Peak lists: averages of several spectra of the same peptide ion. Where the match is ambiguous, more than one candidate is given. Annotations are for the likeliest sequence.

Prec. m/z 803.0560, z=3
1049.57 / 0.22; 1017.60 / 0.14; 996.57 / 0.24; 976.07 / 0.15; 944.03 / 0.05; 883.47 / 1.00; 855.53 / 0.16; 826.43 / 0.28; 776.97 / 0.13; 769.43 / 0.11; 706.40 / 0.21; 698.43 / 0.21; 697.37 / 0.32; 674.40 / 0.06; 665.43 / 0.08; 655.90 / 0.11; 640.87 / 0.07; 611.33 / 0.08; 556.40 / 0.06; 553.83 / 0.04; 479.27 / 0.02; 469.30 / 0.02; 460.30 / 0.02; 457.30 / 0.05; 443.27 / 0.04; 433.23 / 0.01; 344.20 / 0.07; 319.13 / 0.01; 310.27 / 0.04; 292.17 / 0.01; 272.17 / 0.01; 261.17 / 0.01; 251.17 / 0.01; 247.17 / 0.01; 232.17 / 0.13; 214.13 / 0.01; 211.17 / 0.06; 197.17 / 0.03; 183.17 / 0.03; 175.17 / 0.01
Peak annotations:
175.17 → y1 +R
232.17 → y2 +G
611.33 → y5 +TYD
769.43 → y7 +AS
826.43 → y8 +G
883.47 → y9 +G
996.57 → y10 +L
776.97 → y16^2
976.07 → y19^2 +VWI
211.17 → b2 +LP
310.27 → b3 +V
457.30 → b4 +M[Oxidation]
556.40 → b5 +V
553.83 → b10^2
655.90 → b12^2 +GM[Oxidation]
706.40 → b13^2 +T
697.37 → b13-H2O^2
183.17 → a2
855.53 → b7 or b17^2
1049.57 → b9 or y20^2
Leading candidate: LPVM[Oxidation]VWIHGGGM[Oxidation]TLGGASTYDGR
Confidence: 0.99
Other possibilities: n/a
Modifications: oxidation on M4 and oxidation on M12
Theoretical neutral mass: 2406.1460 Da
Matched intensity: 79%
Bond coverage: 14 of 22
Source protein: Liver carboxylesterase 1F (Ces1f, Q64573)
Protein positions: 133-155

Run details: Material from Rattus norvegicus was analysed. The experiment used CID for fragmentation. MS2 resolution: low (0.5 m/z tolerance).